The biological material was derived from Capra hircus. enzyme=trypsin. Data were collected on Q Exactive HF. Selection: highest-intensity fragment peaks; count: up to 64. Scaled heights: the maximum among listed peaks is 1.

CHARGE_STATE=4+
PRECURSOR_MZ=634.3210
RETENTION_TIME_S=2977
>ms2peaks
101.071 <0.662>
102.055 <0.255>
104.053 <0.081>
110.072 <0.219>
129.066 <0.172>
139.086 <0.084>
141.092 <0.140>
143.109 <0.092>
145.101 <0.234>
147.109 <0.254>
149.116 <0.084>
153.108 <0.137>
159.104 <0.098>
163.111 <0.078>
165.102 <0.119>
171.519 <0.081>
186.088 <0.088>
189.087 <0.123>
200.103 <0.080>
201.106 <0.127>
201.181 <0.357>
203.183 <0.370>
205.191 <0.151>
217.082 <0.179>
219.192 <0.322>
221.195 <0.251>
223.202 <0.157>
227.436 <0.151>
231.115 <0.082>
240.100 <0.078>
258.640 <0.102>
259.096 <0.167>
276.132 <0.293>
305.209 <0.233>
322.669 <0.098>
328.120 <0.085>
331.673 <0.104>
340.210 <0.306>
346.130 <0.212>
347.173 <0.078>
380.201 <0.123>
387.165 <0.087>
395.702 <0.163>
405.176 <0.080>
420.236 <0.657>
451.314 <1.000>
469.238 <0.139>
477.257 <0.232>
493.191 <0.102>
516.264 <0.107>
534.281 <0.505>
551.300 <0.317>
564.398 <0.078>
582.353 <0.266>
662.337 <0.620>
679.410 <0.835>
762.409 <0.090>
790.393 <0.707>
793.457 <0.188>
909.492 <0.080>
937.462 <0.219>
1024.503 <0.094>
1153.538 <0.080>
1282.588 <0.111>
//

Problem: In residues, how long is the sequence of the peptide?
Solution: It has 17 residues.

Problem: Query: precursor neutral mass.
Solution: A neutral mass of 2533.255 Da follows from (m/z − 1.00728) × 4.

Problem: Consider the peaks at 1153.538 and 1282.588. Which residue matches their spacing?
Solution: Peak-to-peak difference 129.050; matches glutamate (E), residue mass 129.043.

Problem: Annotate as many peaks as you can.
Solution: 451.314 -> y1, 582.353 -> y2, 679.410 -> y3, 340.210 -> y3 2+, 793.457 -> y4, 420.236 -> b1, 477.257 -> b2, 534.281 -> b3, 662.337 -> b4, 790.393 -> b5, 937.462 -> b6, 1024.503 -> b7, 1153.538 -> b8, 1282.588 -> b9, 516.264 -> b3-H2O, 186.088 -> int GQ, 189.087 -> int SE-CO, 200.103 -> int QA, 217.082 -> int SE, 276.132 -> int QF, 347.173 -> int FQA, 387.165 -> int EFQ-H2O, 405.176 -> int EFQ, 493.191 -> int FSEE, 101.071 -> imm(Q), 102.055 -> imm(E), 104.053 -> imm(M), 305.209 -> tag ion

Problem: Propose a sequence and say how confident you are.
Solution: [iTRAQ8plex]-DGGQQFSEEFQALNPMK[iTRAQ8plex] (0.99)

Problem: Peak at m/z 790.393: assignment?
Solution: Peak m/z 790.393 -> b5: the first 5 residues (DGGQQ), charge 1+.

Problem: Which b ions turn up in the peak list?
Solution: b1, b2, b3, b4, b5, b6, b7, b8 and b9.

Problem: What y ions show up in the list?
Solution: y1, y2, y3 and y4.